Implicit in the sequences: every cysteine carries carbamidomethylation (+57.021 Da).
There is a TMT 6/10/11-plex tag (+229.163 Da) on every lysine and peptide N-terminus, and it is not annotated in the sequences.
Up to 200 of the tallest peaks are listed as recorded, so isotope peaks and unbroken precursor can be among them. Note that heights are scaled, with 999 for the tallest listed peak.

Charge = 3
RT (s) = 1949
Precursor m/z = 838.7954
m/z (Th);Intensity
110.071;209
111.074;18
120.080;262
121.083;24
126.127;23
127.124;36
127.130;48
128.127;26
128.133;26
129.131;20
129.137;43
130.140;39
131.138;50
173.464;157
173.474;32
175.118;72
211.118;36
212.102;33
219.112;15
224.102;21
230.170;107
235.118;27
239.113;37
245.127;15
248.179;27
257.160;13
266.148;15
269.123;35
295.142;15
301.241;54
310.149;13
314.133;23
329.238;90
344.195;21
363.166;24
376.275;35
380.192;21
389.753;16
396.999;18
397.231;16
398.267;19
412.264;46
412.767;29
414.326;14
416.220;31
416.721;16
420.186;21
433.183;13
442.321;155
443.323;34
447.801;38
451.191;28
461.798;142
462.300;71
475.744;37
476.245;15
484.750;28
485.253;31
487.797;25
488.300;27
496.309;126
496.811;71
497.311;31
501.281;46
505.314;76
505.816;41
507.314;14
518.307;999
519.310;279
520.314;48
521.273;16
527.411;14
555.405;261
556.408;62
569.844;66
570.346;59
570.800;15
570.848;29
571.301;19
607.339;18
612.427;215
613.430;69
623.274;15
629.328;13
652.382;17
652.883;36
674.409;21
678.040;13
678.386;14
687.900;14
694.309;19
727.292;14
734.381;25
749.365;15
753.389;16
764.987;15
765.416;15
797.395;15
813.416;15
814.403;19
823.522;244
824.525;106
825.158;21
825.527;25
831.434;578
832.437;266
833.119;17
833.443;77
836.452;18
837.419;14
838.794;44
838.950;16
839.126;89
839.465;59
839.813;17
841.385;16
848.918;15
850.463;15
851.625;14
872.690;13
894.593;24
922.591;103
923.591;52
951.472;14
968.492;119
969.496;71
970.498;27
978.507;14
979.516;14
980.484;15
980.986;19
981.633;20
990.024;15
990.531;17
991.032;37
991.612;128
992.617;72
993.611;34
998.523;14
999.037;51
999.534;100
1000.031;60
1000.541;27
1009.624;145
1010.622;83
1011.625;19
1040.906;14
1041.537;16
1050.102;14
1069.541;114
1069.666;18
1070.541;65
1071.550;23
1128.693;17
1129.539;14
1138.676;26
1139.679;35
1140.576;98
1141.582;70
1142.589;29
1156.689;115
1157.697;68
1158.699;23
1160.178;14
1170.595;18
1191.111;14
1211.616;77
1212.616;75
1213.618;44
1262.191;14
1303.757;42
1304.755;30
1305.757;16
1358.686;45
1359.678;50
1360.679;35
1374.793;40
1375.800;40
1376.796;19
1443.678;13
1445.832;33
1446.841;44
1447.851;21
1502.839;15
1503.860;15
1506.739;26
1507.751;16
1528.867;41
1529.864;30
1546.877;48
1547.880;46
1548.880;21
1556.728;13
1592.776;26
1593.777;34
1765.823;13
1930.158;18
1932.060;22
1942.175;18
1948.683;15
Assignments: 518.31 -> y4; 831.43 -> y7; 519.31 -> y4 isotope; 832.44 -> y7 isotope; 120.08 -> Imm-F; 555.41 -> b3; 823.52 -> b6; 612.43 -> b4; 110.07 -> Imm-H; 442.32 -> b2; 1009.62 -> b8; 991.61 -> b8-H2O; 968.49 -> y8; 1156.69 -> b9; 1069.54 -> y9; 230.17 -> cleaved tag; 824.53 -> b6 isotope; 922.59 -> b7; 999.53 -> b17++ isotope; 1140.58 -> y10; 329.24 -> b1; 839.13 -> precursor+++ isotope; 1010.62 -> b8 isotope; 1211.62 -> y11; 833.44 -> y7 2nd isotope; 1212.62 -> y11 isotope; 175.12 -> y1; 992.62 -> b8-H2O isotope; 969.50 -> y8 isotope; 1141.58 -> y10 isotope; 613.43 -> b4 isotope; 1157.70 -> b9 isotope; 1070.54 -> y9 isotope; 556.41 -> b3 isotope; 1000.03 -> b17++ 2nd isotope; 839.47 -> precursor+++ 2nd isotope; 301.24 -> a1; 923.59 -> b7 isotope; 999.04 -> b17++; 131.14 -> reporter; 1359.68 -> y12 isotope; 127.13 -> reporter; 1546.88 -> b13; 520.31 -> y4 2nd isotope; 1547.88 -> b13 isotope; 501.28 -> y4-NH3; 1358.69 -> y12; 1446.84 -> b12 isotope; 838.79 -> precursor+++; 1213.62 -> y11 2nd isotope; 129.14 -> reporter; 1303.76 -> b10; 1528.87 -> b13-H2O; 1374.79 -> b11; 1375.80 -> b11 isotope; 130.14 -> reporter; 991.03 -> b17-H2O++ 2nd isotope; 239.11 -> int(TH); 475.74 -> y8-H2O++; 127.12 -> reporter; 211.12 -> int(TH-CO); 1139.68 -> b9-H2O isotope; 269.12 -> int(GPN); 1360.68 -> y12 2nd isotope; 1593.78 -> y14 isotope; 443.32 -> b2 isotope; 993.61 -> b8-H2O 2nd isotope; 212.10 -> int(PN); 1445.83 -> b12; 416.22 -> y7++; 485.25 -> y8++ isotope; 1304.76 -> b10 isotope; 1529.86 -> b13-H2O isotope; 1142.59 -> y10 2nd isotope; 451.19 -> int(HPTD); 484.75 -> y8++; 235.12 -> int(HP); 1000.54 -> b17++ 3rd isotope; 970.50 -> y8 2nd isotope; 128.13 -> reporter; 1138.68 -> b9-H2O; 1592.78 -> y14; 128.13 -> reporter; 734.38 -> y6; 825.53 -> b6 2nd isotope; 894.59 -> a7; 121.08 -> Imm-F isotope; 1071.55 -> y9 2nd isotope; 126.13 -> reporter; 1158.70 -> b9 2nd isotope; 314.13 -> int(PTD); 344.20 -> int(PFV); 1548.88 -> b13 2nd isotope; 1447.85 -> b12 2nd isotope; 129.13 -> reporter; 981.63 -> a8; 1011.63 -> b8 2nd isotope; 1376.80 -> b11 2nd isotope; 814.40 -> y7-NH3; 980.99 -> y18++ isotope; 111.07 -> Imm-H isotope; 833.12 -> precursor-NH3+++; 1128.69 -> a9; 990.53 -> b17-H2O++ isotope; 1305.76 -> b10 2nd isotope; 416.72 -> y7++ isotope; 476.25 -> y8-H2O++ isotope; 219.11 -> int(FA); 990.02 -> b17-H2O++; 813.42 -> y7-H2O; 295.14 -> int(FF); 245.13 -> int(PF); 980.48 -> y18++; 414.33 -> a2; 951.47 -> y8-NH3; 527.41 -> a3; 257.16 -> y2-NH3; 310.15 -> int(ATH)
ID: VLIGPNVSFFAATHPTDPFVR (0.99)
Theoretical neutral mass: 2513.3634 Da
Matched intensity: 79%
Neutral mass: 2513.364 Da
Order not shown by the fragments: P5-N6, T16-D17, P18-V20

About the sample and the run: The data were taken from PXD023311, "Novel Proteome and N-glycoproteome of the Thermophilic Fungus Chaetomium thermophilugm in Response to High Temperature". Sample origin: Thermochaetoides thermophila. Conditions of this sample: strain: CGMCC 3.17990; material: mycelium; medium: CCM medium; time: 3 days growth; temperature: 30, 50 and 55 °C mixed in one TMT set; fraction: 13. The proteins were cleaved with trypsin. Fragmentation was carried out by HCD, with Q Exactive Plus as the instrument.